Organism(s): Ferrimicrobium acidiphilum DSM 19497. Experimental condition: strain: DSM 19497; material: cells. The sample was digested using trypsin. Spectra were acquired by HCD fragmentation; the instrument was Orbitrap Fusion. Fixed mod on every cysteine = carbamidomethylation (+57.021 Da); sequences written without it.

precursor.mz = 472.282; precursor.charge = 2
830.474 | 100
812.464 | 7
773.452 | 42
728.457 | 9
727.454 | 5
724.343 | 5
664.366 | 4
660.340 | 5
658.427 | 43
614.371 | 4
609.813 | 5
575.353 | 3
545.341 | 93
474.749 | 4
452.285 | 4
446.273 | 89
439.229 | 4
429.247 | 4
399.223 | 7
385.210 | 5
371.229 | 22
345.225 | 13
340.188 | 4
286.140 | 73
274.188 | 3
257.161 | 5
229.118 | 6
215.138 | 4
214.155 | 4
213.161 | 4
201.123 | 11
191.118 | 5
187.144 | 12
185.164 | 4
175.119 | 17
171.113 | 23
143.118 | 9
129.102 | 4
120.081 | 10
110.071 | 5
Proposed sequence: LGDLVTAVR (confidence 0.99)
Theoretical neutral mass: 942.5498 Da
Matched intensity: 85%
Bonds covered: 8 of 8
Protein match: Phospho-2-dehydro-3-deoxyheptonate aldolase (aroH1, A0A0D8FY20)
Protein positions: 332-340
Peak annotations:
143.118,a2
171.113,b2
175.119,y1
185.164,internal LV-CO
201.123,internal VT
213.161,internal LV
229.118,internal DL
257.161,y2-NH3
274.188,y2
286.140,b3
345.225,y3
371.229,a4
385.210,internal GDLV
399.223,b4
429.247,y4-NH3
446.273,y4
545.341,y5
658.427,y6
773.452,y7
812.464,y8-H2O
830.474,y8